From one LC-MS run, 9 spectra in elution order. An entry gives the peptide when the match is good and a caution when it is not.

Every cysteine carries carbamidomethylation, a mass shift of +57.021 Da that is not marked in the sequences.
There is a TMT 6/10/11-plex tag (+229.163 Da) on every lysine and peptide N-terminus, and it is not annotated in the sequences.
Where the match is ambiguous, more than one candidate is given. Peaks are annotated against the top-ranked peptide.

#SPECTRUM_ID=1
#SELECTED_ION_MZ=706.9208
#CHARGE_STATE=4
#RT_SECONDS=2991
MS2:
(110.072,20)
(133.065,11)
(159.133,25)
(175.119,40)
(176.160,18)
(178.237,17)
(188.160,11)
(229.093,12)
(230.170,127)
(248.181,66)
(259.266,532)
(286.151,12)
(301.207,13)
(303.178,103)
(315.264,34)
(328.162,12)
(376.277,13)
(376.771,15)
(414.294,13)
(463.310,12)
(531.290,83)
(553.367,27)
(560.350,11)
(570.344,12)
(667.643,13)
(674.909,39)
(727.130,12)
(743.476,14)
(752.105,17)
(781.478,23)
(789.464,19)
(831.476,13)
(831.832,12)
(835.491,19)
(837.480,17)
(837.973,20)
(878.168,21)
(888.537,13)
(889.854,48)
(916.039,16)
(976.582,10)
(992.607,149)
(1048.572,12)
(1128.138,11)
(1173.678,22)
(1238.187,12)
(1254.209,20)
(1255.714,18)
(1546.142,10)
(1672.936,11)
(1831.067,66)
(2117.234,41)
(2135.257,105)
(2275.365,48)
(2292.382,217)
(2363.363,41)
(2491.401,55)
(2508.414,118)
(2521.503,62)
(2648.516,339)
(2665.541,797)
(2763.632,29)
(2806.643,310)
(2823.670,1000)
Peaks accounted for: 175.119 -> y1, 303.178 -> y2, 531.290 -> y4, 1173.678 -> y8, 1831.067 -> y11, 916.039 -> y11^2+, 301.207 -> b1, 414.294 -> b2, 992.607 -> b7, 2292.382 -> b14, 286.151 -> y2-NH3, 553.367 -> b3-NH3, 2275.365 -> b14-NH3, 570.344 -> internal PDK, 110.072 -> imm H, 230.170 -> tag ion
Leading candidate: ALRPLPDKYHGLKDVEQR via the M+2 peak
Confidence: 90%
Could also be: nothing close

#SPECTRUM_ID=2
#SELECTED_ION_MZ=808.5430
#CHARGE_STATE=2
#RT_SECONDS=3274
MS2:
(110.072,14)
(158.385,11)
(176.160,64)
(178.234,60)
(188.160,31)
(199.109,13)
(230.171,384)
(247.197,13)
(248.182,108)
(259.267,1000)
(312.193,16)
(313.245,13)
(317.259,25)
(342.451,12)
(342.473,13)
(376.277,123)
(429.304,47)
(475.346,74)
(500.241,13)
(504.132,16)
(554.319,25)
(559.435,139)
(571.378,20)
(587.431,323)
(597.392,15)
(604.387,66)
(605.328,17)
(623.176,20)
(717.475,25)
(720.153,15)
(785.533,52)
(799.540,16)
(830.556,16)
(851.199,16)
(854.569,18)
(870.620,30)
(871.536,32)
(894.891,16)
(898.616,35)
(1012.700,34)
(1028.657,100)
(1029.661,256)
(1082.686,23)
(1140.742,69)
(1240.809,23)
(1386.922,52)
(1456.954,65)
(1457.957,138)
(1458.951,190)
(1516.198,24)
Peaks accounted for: 376.277 -> y1, 475.346 -> y2, 604.387 -> y3, 717.475 -> y4, 830.556 -> y5, 1028.657 -> y7, 587.431 -> b1, 785.533 -> b3, 898.616 -> b4, 1140.742 -> b6, 559.435 -> a1, 870.620 -> a4, 312.193 -> internal PTL, 554.319 -> internal PTLIE, 230.171 -> tag ion, 1029.661 -> y7 iso1
Leading candidate: KPTLIEVK via the M+1 peak
Confidence: 99%
Could also be: nothing close

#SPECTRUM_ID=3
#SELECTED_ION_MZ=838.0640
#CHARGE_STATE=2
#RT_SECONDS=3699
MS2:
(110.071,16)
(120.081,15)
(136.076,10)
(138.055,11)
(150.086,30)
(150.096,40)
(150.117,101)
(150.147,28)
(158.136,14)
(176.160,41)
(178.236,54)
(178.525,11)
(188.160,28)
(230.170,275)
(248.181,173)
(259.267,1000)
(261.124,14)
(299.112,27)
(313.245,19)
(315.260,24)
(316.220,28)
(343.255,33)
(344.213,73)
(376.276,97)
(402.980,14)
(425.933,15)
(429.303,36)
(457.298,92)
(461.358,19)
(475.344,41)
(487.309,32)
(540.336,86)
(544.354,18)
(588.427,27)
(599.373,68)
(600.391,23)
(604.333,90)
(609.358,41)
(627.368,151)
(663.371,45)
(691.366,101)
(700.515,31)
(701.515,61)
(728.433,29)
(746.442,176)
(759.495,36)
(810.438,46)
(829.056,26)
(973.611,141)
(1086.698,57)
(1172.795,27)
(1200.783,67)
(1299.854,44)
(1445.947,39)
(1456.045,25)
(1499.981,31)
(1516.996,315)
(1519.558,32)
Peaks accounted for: 376.276 -> y1, 475.344 -> y2, 588.427 -> y3, 701.515 -> y4, 343.255 -> b1, 700.515 -> b2, 973.611 -> b5, 487.309 -> b5^2+, 1086.698 -> b6, 600.391 -> b7^2+, 315.260 -> a1, 829.056 -> precursor-NH3^2+, 230.170 -> tag ion
Leading candidate: LKGTDILVK via the M+1 peak
Confidence: 85%
Could also be: nothing close

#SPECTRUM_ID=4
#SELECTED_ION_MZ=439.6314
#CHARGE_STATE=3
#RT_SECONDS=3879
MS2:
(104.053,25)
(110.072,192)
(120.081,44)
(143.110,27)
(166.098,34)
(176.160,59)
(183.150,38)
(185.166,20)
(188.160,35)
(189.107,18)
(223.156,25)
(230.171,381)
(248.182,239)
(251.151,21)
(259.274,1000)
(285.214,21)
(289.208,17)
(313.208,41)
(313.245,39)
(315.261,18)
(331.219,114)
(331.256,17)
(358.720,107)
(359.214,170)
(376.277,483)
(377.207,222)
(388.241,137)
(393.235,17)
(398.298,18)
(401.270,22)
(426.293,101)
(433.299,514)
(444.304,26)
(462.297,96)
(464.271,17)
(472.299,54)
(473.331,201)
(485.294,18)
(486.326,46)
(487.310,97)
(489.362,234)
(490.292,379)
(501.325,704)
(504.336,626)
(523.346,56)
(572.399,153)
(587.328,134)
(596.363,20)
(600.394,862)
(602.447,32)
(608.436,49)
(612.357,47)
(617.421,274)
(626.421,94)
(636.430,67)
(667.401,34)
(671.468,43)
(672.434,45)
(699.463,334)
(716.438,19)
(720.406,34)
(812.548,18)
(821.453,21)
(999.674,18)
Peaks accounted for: 376.277 -> y1, 433.299 -> y2, 504.336 -> y3, 617.421 -> y4, 331.219 -> b1, 388.241 -> b2, 501.325 -> b3, 600.394 -> b4, 699.463 -> b5, 812.548 -> b6, 486.326 -> y3-H2O, 487.310 -> y3-NH3, 473.331 -> a3, 572.399 -> a4, 671.468 -> a5, 230.171 -> tag ion
Leading candidate: TGLVVLAGK via the M+1 peak
Confidence: 99%
Could also be: nothing close

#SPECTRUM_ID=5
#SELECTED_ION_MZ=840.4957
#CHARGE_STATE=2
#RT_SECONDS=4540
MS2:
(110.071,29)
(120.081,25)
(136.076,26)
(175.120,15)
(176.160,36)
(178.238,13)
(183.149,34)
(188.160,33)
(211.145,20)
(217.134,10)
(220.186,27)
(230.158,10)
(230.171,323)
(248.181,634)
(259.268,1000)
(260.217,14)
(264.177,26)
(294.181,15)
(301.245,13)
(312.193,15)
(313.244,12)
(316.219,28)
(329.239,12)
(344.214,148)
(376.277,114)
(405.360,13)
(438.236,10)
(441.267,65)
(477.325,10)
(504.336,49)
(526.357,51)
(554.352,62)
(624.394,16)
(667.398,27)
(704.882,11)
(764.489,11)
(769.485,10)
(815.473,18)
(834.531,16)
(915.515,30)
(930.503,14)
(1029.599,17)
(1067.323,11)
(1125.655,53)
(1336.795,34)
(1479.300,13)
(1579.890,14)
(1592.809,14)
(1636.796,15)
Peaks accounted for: 376.277 -> y1, 504.336 -> y2, 667.398 -> y3, 915.515 -> y5, 1125.655 -> y7, 344.214 -> b1, 441.267 -> b2, 554.352 -> b3, 764.489 -> b5, 316.219 -> a1, 526.357 -> a3, 294.181 -> internal PIT-H2O, 312.193 -> internal PIT, 120.081 -> imm F, 136.076 -> imm Y, 230.171 -> tag ion
Leading candidate: NPLPITFYQK via the M+1 peak
Confidence: 90%
Could also be: nothing close

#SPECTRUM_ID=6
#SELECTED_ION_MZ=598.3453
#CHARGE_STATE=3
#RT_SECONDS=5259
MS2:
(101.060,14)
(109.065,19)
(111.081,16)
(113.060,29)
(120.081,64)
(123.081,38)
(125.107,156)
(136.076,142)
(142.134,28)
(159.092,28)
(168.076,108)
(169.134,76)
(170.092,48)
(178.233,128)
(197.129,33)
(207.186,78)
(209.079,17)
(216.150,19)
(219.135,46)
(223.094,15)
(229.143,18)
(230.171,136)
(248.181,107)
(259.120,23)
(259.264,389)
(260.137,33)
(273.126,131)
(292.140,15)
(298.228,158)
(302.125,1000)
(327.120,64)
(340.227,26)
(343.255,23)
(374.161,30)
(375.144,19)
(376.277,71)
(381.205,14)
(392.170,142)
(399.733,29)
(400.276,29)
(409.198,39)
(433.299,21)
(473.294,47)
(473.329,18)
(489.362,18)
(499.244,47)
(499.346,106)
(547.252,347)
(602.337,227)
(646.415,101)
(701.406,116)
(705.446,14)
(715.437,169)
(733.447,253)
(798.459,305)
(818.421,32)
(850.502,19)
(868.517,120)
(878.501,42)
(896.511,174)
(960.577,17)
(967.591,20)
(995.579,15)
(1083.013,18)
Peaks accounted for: 376.277 -> y1, 473.294 -> y2, 602.337 -> y3, 701.406 -> y4, 798.459 -> y5, 399.733 -> y5^2+, 343.255 -> b1, 400.276 -> b2, 499.346 -> b3, 646.415 -> b4, 733.447 -> b5, 896.511 -> b6, 995.579 -> b7, 715.437 -> b5-H2O, 878.501 -> b6-H2O, 868.517 -> a6, 967.591 -> a7, 120.081 -> imm F, 136.076 -> imm Y, 230.171 -> tag ion
Leading candidate: IGVFSYVPVEN(-17.03)K
Confidence: 75%
Could also be: nothing close

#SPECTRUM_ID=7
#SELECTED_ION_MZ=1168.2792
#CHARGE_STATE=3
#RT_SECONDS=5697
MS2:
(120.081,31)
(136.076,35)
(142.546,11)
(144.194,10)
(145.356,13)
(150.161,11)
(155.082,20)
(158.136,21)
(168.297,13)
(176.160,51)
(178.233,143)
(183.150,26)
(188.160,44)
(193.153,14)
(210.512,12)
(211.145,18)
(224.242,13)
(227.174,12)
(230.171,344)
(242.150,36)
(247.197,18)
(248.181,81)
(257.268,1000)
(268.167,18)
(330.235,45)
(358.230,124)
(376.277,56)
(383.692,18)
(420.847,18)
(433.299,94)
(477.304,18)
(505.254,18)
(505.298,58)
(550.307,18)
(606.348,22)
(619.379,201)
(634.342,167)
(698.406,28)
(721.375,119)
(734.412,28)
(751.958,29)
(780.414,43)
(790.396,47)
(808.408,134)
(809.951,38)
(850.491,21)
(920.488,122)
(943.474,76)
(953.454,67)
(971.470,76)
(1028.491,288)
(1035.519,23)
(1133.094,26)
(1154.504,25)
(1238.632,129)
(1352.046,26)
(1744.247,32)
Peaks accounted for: 376.277 -> y1, 433.299 -> y2, 619.379 -> y3, 734.412 -> y4, 920.488 -> y5, 1035.519 -> y6, 358.230 -> b1, 505.298 -> b2, 634.342 -> b3, 721.375 -> b4, 808.408 -> b5, 971.470 -> b6, 1028.491 -> b7, 1238.632 -> b9, 790.396 -> b5-H2O, 953.454 -> b6-H2O, 330.235 -> a1, 477.304 -> a2, 606.348 -> a3, 780.414 -> a5, 943.474 -> a6, 155.082 -> internal GP, 183.150 -> internal PL-CO, 211.145 -> internal PL, 227.174 -> internal LL, 242.150 -> internal LQ, 268.167 -> internal GPL, 698.406 -> internal PAGKD, 120.081 -> imm F, 136.076 -> imm Y, 230.171 -> tag ion
Leading candidate: QFESSYGPLLQFGNSPAGKDWDWGK via the M+1 peak
Confidence: 55%
Could also be: QFESSYGPLLQFGN(+0.98)SPAGKDWDWGK 30%; QFESSYGPLLQ(+0.98)FGNSPAGKDWDWGK 10%

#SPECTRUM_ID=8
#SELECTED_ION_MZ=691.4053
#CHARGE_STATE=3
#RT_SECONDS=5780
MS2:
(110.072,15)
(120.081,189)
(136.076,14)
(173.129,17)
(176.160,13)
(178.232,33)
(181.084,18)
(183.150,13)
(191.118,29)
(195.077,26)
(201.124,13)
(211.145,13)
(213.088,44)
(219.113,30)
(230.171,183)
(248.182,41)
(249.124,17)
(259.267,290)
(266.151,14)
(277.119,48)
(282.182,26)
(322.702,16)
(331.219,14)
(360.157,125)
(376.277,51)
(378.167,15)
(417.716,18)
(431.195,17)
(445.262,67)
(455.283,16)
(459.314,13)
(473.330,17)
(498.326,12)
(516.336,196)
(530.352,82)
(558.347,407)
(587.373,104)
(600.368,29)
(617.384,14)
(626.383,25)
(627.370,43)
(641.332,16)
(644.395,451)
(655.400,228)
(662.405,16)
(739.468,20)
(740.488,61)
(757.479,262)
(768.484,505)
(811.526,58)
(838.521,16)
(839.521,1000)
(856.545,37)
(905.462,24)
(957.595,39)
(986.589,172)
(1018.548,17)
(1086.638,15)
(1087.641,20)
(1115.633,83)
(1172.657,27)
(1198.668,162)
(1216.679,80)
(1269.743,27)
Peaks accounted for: 376.277 -> y1, 459.314 -> y2, 516.336 -> y3, 587.373 -> y4, 644.395 -> y5, 322.702 -> y5^2+, 757.479 -> y6, 856.545 -> y7, 957.595 -> y8, 1086.638 -> y9, 331.219 -> b1, 445.262 -> b2, 558.347 -> b3, 655.400 -> b4, 768.484 -> b5, 839.521 -> b6, 986.589 -> b7, 1115.633 -> b8, 1216.679 -> b9, 498.326 -> y3-H2O, 626.383 -> y5-H2O, 627.370 -> y5-NH3, 739.468 -> y6-H2O, 1198.668 -> b9-H2O, 530.352 -> a3, 740.488 -> a5, 811.526 -> a6, 1087.641 -> a8, 173.129 -> internal TV-CO, 183.150 -> internal LP-CO, 191.118 -> internal AF-CO, 201.124 -> internal TV, 211.145 -> internal LP, 219.113 -> internal AF, 249.124 -> internal FE-CO, 277.119 -> internal FE, 282.182 -> internal PLA, 360.157 -> internal FET-H2O, 378.167 -> internal FET, 120.081 -> imm F, 230.171 -> tag ion
Leading candidate: TNLPLAFETVIGAGT(-18.01)K
Confidence: 90%
Could also be: nothing close

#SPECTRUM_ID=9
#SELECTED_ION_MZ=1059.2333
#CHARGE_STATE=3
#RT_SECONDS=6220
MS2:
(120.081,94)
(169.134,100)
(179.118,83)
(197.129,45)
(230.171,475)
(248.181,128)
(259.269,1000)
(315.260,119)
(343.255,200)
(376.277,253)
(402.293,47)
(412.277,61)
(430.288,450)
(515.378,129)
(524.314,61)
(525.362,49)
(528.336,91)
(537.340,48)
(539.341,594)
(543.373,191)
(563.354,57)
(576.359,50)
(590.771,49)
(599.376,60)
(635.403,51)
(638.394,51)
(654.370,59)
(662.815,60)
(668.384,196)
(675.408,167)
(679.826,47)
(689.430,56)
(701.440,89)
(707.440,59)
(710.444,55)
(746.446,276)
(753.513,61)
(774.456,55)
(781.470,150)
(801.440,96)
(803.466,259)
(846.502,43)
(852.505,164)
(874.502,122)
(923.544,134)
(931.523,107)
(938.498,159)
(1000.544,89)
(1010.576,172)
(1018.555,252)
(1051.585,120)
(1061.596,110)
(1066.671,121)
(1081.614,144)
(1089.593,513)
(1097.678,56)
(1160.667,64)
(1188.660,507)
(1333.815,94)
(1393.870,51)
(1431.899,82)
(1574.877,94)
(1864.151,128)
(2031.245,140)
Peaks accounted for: 376.277 -> y1, 539.341 -> y2, 668.384 -> y3, 781.470 -> y4, 852.505 -> y5, 923.544 -> y6, 1010.576 -> y7, 1081.614 -> y8, 343.255 -> b1, 528.336 -> b3, 675.408 -> b4, 746.446 -> b5, 803.466 -> b6, 874.502 -> b7, 931.523 -> b8, 1018.555 -> b9, 1089.593 -> b10, 1188.660 -> b11, 1000.544 -> b9-H2O, 315.260 -> a1, 846.502 -> a7, 1061.596 -> a10, 1160.667 -> a11, 169.134 -> internal VP-CO, 197.129 -> internal VP, 120.081 -> imm F, 230.171 -> tag ion
Leading candidate: IGQFAGAGSAVPVTGFANSMASAALEYK via the M+2 peak
Confidence: 80%
Could also be: IGQFAGAGSAVPVTGFAN(+0.98)SMASAALEYK via the M+1 peak 15%

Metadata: The origin of the sample is Bacillus subtilis PY79. The study asks how metabolic differentiation during sporulation, which depends on the mdfA (yjbA) gene, affects the proteome of mature Bacillus subtilis spores. Wild-type and mdfA deletion spores were labelled with two TMT10plex tags (129C and 130N), combined, and split into eight high-pH reversed-phase fractions. Spores lysed in 8 M urea, reduced with TCEP, alkylated with chloroacetamide, digested with LysC and trypsin, C18 desalted, TMT10plex labelled, high-pH reversed-phase fractionated into 8 fractions; nano-UPLC C18 with Orbitrap Fusion Lumos HCD data-dependent acquisition. Sample details: strain: PY79; material: mature spores; extract: high pH reversed-phase peptide fraction; fraction: 7. Proteolysis: trypsin.